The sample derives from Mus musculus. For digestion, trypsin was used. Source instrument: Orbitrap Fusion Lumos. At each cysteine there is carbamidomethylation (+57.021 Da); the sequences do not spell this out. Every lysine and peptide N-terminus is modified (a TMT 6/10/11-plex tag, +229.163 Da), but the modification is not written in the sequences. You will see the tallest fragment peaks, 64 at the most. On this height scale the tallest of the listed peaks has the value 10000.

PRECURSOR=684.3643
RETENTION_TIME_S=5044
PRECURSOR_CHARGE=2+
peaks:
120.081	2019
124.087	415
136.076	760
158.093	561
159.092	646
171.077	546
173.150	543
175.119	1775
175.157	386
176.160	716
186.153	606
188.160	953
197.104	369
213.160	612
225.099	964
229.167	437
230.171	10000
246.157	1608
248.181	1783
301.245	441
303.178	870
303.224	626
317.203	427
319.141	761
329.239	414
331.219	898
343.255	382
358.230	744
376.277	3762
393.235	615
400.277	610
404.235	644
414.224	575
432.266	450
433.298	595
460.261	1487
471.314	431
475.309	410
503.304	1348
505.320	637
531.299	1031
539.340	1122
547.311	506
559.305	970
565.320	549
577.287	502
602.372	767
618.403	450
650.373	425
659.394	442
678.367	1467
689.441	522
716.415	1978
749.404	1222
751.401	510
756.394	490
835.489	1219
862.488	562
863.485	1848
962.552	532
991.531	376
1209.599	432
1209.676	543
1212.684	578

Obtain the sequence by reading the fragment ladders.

Charge 2+ and m/z 684.3643 put the neutral mass of the precursor at 1366.714 Da.

Reading from the N-terminal end, the b series starts at a proton (1.007):
b1 317.203: +316.196 = S with the terminal +229.16
b2 404.235: +87.032 = S
b3 503.304: +99.069 = V
b4 602.372: +99.068 = V
b5 659.394: +57.022 = G
b6 716.415: +57.021 = G
b7 863.485: +147.070 = F
b8 962.552: +99.067 = V
The last b ion falls 387.16 short of MH+ minus water, which corresponds to unidentified residues

From these steps alone: SSVVGGFV[387.16 Da].

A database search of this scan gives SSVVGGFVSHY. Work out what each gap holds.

- SHY: calculated 387.154, observed 387.16
The whole peptide comes to 1366.708 Da, against 1366.714 measured.

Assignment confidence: near certain
Fragment annotation: intact tag (230.17), Imm-F (120.08), b6 (716.42), b7 (863.49), b3 (503.30), a7 (835.49), b4 (602.37), y2 (319.14), Imm-Y (136.08), b2 (404.24), b8 (962.55), b5 (659.39), b1 (317.20), a3 (475.31)